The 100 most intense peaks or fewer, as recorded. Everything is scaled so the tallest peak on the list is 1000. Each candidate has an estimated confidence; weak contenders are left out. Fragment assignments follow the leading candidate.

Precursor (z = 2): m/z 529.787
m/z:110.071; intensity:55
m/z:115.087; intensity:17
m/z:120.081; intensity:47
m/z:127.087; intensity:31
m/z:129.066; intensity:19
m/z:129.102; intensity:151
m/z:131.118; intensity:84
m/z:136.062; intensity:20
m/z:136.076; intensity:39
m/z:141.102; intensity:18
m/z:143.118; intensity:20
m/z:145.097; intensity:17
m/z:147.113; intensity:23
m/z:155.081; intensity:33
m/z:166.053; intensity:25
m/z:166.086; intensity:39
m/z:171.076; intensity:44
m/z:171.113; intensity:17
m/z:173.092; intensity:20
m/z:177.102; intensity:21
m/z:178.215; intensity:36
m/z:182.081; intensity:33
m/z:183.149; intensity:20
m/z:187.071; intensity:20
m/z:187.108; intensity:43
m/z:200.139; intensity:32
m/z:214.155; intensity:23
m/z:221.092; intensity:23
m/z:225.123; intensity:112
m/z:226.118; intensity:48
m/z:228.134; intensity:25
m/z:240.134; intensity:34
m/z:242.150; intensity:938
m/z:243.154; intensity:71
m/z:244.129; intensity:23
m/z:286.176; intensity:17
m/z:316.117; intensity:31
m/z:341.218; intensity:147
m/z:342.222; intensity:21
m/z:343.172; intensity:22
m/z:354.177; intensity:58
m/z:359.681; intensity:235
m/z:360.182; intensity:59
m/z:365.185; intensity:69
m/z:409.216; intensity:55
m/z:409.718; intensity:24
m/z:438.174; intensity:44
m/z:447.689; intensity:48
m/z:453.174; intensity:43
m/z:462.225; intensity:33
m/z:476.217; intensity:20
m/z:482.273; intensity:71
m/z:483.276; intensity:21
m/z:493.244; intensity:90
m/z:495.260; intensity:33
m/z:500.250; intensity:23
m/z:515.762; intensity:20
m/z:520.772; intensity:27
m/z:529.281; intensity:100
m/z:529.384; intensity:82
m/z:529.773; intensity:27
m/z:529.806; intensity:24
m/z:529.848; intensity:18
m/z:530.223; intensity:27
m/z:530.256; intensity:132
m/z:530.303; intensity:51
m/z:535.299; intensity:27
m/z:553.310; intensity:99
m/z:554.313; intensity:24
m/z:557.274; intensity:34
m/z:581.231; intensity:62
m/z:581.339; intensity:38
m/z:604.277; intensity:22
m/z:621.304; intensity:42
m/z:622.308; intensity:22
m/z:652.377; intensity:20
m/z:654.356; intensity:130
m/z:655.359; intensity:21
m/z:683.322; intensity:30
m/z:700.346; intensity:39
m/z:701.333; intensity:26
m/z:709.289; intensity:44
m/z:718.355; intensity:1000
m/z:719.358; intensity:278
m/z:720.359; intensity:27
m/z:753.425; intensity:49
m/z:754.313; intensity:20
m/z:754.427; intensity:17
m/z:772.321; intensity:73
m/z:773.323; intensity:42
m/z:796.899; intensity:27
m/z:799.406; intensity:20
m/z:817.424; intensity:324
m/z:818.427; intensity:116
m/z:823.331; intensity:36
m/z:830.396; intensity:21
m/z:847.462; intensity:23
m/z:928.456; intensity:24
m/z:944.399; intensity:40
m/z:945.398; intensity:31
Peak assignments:
- 166.053: y1
- 173.092: y2-64
- 200.139: int. KA
- 214.155: a2
- 225.123: b2-17
- 226.118: int. PQ
- 228.134: int. QV
- 242.150: b2
- 243.154: b2+i
- 341.218: b3
- 342.222: b3+i
- 354.177: int. PQQ
- 359.681: y6^2
- 360.182: y6^2+i
- 365.185: y3
- 409.216: y7^2
- 409.718: y7^2+i
- 476.217: y4-17
- 482.273: int. PQQK
- 483.276: int. PQQK+i
- 493.244: y4
- 553.310: int. PQQKA
- 554.313: int. PQQKA+i
- 604.277: y5-17
- 621.304: y5
- 622.308: y5+i
- 654.356: y6-64
- 655.359: y6-64+i
- 701.333: y6-17
- 718.355: y6
- 719.358: y6+i
- 720.359: y6+2i
- 753.425: y7-64
- 754.427: y7-64+i
- 817.424: y7
- 818.427: y7+i
- 928.456: y8-17
Possible peptides:
1) IQVPQQKAM(+15.99) - 99%
Elemental formula: C45H79N13O14S; Calculated mass: 1057.5590 Da; Intensity explained: 65%; Cleavages seen: 6 of 8; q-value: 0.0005; From protein: Polymerase delta-interacting protein 3 (POLDIP3, Q9BY77); Protein positions: 149-157; Organism: Homo sapiens; Order taken from the database: I1-Q2, K7-A8
Another precursor seems to contribute: HDEAQQNAF (2+), giving y1 166.086, b4 453.174, b5 581.231, b6 709.289, b7 823.331

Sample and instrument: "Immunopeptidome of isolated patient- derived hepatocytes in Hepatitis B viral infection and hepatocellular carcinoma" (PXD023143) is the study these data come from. Derived from Homo sapiens. The sample: extract: HLA-I bound peptides (immunoprecipitation). Peptides analyzed as is, no protease digest. Acquisition details: instrument Orbitrap Fusion Lumos, fragmentation HCD.